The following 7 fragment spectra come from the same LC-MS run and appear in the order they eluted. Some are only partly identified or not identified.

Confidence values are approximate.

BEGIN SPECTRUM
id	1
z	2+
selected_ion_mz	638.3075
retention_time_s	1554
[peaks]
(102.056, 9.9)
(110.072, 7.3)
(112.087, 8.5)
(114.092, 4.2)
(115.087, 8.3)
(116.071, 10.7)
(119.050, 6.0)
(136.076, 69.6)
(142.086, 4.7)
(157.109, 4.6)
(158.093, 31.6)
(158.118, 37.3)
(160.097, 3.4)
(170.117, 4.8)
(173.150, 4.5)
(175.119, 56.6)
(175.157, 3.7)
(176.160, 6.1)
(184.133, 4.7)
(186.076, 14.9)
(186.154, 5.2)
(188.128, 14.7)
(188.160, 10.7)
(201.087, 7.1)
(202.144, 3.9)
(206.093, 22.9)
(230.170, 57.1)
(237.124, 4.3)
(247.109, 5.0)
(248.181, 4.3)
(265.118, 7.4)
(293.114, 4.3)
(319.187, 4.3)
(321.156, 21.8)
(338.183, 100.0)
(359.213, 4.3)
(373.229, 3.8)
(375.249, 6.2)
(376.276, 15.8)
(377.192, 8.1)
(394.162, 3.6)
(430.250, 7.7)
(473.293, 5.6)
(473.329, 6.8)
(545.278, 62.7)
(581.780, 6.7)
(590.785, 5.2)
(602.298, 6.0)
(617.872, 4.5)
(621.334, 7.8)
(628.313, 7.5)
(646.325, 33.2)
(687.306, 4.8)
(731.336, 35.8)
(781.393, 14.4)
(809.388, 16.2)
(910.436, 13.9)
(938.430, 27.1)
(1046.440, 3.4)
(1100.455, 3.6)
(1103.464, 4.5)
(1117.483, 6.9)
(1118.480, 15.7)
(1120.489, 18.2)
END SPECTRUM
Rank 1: [TMT6plex]-E[Methyl]GDTYEYR [fairly high]
Organism: Mus musculus
Annotation:
| m/z | ion |
|---|---|
| 175.119 | y1 |
| 338.183 | y2 |
| 731.336 | y5 |
| 373.229 | b1 |
| 430.250 | b2 |
| 545.278 | b3 |
| 646.325 | b4 |
| 809.388 | b5 |
| 938.430 | b6 |
| 157.109 | y1-H2O |
| 158.093 | y1-NH3 |
| 321.156 | y2-NH3 |
| 628.313 | b4-H2O |
| 781.393 | a5 |
| 910.436 | a6 |
| 237.124 | internal TY-CO |
| 247.109 | internal TY-H2O |
| 265.118 | internal TY |
| 293.114 | internal YE |
| 394.162 | internal TYE |
| 102.056 | imm E |
| 112.087 | imm R-NH3 |
| 136.076 | imm Y |
| 230.170 | whole tag |

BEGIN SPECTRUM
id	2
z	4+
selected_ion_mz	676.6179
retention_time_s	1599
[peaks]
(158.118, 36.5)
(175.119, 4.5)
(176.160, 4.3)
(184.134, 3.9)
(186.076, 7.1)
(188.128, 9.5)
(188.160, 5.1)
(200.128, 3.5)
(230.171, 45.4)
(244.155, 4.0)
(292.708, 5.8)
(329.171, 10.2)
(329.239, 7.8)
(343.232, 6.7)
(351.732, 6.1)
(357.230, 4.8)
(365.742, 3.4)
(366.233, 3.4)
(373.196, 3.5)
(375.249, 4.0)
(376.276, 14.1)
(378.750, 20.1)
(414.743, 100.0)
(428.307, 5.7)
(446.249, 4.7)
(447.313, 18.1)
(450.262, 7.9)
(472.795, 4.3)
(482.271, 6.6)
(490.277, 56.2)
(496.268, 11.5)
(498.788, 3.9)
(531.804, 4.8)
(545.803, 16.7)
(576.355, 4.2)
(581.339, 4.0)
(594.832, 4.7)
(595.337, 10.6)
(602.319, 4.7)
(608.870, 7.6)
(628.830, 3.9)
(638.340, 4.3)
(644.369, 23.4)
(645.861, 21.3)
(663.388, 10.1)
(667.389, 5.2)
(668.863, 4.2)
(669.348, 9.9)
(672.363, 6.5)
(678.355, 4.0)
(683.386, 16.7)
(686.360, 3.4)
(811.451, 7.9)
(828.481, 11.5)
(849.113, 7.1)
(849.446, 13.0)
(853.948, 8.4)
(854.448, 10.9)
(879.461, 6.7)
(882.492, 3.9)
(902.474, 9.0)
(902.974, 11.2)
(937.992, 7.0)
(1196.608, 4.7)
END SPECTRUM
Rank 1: [TMT6plex]-VVREDAPPEDK[TMT6plex]ESESEAK[TMT6plex] with an M+1 precursor [high]
Organism: Mus musculus
Annotation:
| m/z | ion |
|---|---|
| 376.276 | y1 |
| 447.313 | y2 |
| 576.355 | y3 |
| 663.388 | y4 |
| 879.461 | y6 |
| 683.386 | y8++ |
| 853.948 | y11++ |
| 902.474 | y12++ |
| 937.992 | y13++ |
| 329.239 | b1 |
| 428.307 | b2 |
| 292.708 | b3++ |
| 357.230 | b4++ |
| 828.481 | b5 |
| 414.743 | b5++ |
| 450.262 | b6++ |
| 498.788 | b7++ |
| 669.348 | b10++ |
| 811.451 | b5-NH3 |
| 882.492 | b6-NH3 |
| 490.277 | b7-NH3++ |
| 230.171 | whole tag |
| 854.448 | y11++ isotope |
| 902.974 | y12++ isotope |

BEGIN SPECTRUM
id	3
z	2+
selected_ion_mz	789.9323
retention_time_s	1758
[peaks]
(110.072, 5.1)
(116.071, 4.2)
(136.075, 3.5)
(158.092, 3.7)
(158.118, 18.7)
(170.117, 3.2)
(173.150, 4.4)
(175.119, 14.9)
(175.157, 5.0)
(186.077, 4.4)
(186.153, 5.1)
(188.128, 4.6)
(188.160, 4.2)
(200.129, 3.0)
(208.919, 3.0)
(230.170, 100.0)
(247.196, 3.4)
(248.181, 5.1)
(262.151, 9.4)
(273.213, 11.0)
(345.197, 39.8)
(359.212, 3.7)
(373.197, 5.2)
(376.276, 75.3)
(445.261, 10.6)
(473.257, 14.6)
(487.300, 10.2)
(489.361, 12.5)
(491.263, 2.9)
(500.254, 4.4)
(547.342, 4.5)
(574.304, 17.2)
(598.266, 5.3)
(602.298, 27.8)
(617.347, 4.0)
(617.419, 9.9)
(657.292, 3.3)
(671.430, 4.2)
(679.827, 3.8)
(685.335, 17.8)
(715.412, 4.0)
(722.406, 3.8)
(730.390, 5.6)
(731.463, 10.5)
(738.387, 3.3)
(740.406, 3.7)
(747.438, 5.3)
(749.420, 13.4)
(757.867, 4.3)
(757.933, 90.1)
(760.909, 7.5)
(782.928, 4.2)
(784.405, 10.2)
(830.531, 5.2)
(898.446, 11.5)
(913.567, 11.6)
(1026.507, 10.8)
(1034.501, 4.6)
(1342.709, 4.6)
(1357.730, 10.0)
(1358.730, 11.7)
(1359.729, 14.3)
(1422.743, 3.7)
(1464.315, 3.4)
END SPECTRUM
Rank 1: [TMT6plex]-N[Deamidated]QEM[Oxidation]VNQIK[TMT6plex] [high]
Organism: Mus musculus
Annotation:
| m/z | ion |
|---|---|
| 376.276 | y1 |
| 489.361 | y2 |
| 617.419 | y3 |
| 731.463 | y4 |
| 830.531 | y5 |
| 345.197 | b1 |
| 473.257 | b2 |
| 602.298 | b3 |
| 913.567 | y6-CH4SO |
| 685.335 | b4-CH4SO |
| 784.405 | b5-CH4SO |
| 898.446 | b6-CH4SO |
| 1026.507 | b7-CH4SO |
| 445.261 | a2 |
| 574.304 | a3 |
| 757.933 | p-CH4SO++ |
| 230.170 | whole tag |

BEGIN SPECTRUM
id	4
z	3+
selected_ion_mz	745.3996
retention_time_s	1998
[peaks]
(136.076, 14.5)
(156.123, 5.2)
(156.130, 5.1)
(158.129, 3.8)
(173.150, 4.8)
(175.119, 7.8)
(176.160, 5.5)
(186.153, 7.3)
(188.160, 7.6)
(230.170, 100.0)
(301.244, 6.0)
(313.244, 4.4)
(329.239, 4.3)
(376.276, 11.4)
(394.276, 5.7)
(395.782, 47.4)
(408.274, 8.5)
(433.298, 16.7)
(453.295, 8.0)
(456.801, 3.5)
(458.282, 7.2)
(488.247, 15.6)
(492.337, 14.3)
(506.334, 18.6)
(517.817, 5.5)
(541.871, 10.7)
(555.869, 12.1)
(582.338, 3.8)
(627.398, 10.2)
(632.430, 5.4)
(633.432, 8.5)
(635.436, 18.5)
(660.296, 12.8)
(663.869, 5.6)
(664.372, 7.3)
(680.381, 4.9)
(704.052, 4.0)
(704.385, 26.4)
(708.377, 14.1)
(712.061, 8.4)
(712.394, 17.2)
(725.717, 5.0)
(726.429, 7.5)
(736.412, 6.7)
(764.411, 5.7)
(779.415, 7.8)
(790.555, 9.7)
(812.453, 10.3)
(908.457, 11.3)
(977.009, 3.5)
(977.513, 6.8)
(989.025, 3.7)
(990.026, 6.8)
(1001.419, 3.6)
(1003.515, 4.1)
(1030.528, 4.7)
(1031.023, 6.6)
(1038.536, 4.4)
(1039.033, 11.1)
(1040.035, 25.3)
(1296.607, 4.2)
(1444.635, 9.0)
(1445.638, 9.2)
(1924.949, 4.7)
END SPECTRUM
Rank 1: [TMT6plex]-SYK[Succinyl]AEYEEDK[TMT6plex]GK[TMT6plex] [fairly high]
Organism: Mus musculus
Annotation:
| m/z | ion |
|---|---|
| 376.276 | y1 |
| 433.298 | y2 |
| 790.555 | y3 |
| 395.782 | y3++ |
| 453.295 | y4++ |
| 517.817 | y5++ |
| 582.338 | y6++ |
| 663.869 | y7++ |
| 708.377 | b3 |
| 779.415 | b4 |
| 908.457 | b5 |
| 1444.635 | b9 |
| 680.381 | a3 |
| 136.076 | imm Y |
| 230.170 | whole tag |
| 664.372 | y7++ isotope |
| 1445.638 | b9 isotope |

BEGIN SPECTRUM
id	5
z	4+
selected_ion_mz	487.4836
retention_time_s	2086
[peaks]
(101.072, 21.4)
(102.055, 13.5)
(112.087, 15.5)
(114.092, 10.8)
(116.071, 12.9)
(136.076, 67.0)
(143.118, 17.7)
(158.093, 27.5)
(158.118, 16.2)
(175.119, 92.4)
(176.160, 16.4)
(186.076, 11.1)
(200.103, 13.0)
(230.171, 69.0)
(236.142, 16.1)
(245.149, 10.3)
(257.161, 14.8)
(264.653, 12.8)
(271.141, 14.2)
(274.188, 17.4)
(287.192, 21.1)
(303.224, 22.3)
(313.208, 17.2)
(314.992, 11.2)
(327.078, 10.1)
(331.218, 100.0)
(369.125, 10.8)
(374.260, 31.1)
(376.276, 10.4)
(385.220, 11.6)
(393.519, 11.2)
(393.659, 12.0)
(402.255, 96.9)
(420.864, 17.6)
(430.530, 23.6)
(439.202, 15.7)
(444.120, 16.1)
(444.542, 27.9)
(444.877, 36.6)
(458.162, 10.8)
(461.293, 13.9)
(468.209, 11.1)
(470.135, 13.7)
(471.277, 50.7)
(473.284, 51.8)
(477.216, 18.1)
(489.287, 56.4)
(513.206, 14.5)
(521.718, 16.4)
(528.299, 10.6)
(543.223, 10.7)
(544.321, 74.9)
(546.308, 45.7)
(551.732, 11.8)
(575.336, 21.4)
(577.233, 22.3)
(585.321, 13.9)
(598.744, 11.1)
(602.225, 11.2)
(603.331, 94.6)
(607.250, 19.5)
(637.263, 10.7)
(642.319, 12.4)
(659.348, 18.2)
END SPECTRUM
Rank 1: [TMT6plex]-TASGGIENYQDAAQVR, carrying a calcium ion in place of two protons (+37.947 Da) at an undetermined site [fairly high]
Organism: Mus musculus
Annotation:
| m/z | ion |
|---|---|
| 175.119 | y1 |
| 274.188 | y2 |
| 473.284 | y4 |
| 544.321 | y5 |
| 551.732 | y9++ |
| 331.218 | b1 |
| 402.255 | b2 |
| 489.287 | b3 |
| 546.308 | b4 |
| 603.331 | b5 |
| 158.093 | y1-NH3 |
| 257.161 | y2-NH3 |
| 385.220 | y3-NH3 |
| 543.223 | y9-NH3++ |
| 607.250 | y10-H2O++ |
| 471.277 | b3-H2O |
| 528.299 | b4-H2O |
| 585.321 | b5-H2O |
| 303.224 | a1 |
| 374.260 | a2 |
| 461.293 | a3 |
| 575.336 | a5 |
| 200.103 | internal AQ |
| 271.141 | internal AAQ |
| 101.072 | imm Q |
| 102.055 | imm E |
| 112.087 | imm R-NH3 |
| 136.076 | imm Y |
| 230.171 | whole tag |

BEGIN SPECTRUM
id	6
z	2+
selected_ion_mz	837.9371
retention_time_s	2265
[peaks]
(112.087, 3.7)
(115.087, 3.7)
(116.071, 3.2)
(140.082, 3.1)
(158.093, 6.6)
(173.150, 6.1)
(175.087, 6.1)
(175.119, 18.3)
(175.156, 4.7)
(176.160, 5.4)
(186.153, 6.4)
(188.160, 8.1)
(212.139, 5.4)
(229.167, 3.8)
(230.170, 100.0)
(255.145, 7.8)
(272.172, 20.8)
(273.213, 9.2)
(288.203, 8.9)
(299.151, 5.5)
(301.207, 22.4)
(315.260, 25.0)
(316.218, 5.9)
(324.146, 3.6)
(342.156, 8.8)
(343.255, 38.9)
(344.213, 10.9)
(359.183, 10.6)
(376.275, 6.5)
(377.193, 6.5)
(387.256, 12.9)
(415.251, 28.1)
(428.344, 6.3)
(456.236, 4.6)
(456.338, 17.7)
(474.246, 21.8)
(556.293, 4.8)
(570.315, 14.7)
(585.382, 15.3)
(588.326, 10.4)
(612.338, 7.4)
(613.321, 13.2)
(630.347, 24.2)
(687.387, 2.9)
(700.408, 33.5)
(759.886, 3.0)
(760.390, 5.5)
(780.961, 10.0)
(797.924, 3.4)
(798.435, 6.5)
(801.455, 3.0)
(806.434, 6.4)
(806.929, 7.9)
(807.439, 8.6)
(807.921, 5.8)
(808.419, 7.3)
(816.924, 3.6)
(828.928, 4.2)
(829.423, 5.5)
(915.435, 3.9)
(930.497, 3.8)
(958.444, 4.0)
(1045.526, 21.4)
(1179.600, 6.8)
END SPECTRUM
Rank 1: [TMT6plex]-LIEDTEDW[Oxidation]RPR [medium]
Annotation:
| m/z | ion |
|---|---|
| 175.119 | y1 |
| 272.172 | y2 |
| 630.347 | y4 |
| 343.255 | b1 |
| 456.338 | b2 |
| 585.382 | b3 |
| 700.408 | b4 |
| 801.455 | b5 |
| 930.497 | b6 |
| 1045.526 | b7 |
| 158.093 | y1-NH3 |
| 255.145 | y2-NH3 |
| 612.338 | y4-H2O |
| 613.321 | y4-NH3 |
| 958.444 | y7-NH3 |
| 315.260 | a1 |
| 428.344 | a2 |
| 828.928 | p-H2O++ |
| 829.423 | p-NH3++ |
| 456.236 | internal W[Oxidation]RP |
| 112.087 | imm R-NH3 |
| 230.170 | whole tag |

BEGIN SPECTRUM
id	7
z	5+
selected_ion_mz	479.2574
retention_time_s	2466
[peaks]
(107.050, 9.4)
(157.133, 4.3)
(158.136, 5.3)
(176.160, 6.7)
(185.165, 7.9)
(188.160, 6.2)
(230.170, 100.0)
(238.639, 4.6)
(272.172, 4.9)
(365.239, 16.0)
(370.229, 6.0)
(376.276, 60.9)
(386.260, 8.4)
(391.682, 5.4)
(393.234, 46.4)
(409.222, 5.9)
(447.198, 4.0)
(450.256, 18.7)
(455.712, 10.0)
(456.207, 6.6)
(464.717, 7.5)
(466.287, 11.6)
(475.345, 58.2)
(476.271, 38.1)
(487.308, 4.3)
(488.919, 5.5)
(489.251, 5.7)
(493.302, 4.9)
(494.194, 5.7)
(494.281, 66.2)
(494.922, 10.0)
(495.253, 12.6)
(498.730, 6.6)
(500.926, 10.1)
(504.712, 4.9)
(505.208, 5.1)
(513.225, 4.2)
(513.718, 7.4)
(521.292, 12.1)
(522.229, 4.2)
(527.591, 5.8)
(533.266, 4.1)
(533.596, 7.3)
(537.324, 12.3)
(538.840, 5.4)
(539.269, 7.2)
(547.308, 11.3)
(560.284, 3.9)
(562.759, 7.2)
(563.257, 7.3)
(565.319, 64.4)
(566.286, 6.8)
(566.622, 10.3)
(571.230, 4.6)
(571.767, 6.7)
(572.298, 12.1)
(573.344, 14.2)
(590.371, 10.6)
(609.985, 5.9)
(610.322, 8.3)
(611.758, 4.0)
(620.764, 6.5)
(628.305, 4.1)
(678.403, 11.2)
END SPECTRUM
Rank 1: [TMT6plex]-YTALVDQEEK[TMT6plex]EDVK[TMT6plex] and a calcium ion in place of two protons (+37.947 Da), position not fixed by the fragments [fairly high]
Organism: Mus musculus
Annotation:
| m/z | ion |
|---|---|
| 376.276 | y1 |
| 475.345 | y2 |
| 590.371 | y3 |
| 538.840 | y5++ |
| 539.269 | y9+++ |
| 609.985 | y11+++ |
| 393.234 | b1 |
| 494.281 | b2 |
| 565.319 | b3 |
| 678.403 | b4 |
| 573.344 | y3-NH3 |
| 476.271 | b2-H2O |
| 547.308 | b3-H2O |
| 365.239 | a1 |
| 466.287 | a2 |
| 537.324 | a3 |
| 487.308 | internal EK[TMT6plex] |
| 494.194 | internal LVD[Cation:Ca]Q |
| 230.170 | whole tag |
| 610.322 | y11+++ isotope |

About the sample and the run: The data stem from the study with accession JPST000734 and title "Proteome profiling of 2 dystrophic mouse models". Species: Mus musculus. Recorded for this sample: strain: C57BL/6 background; material: tibialis anterior muscle; health: mixed: healthy and Duchenne muscular dystrophy models; time: 16 weeks of age; multiplexed genotypes: wild type, mdx, mdx52 (3 mice each); fraction: IEF fraction 36. Protein cleavage by trypsin. Instrument: Q Exactive (fragmentation by HCD).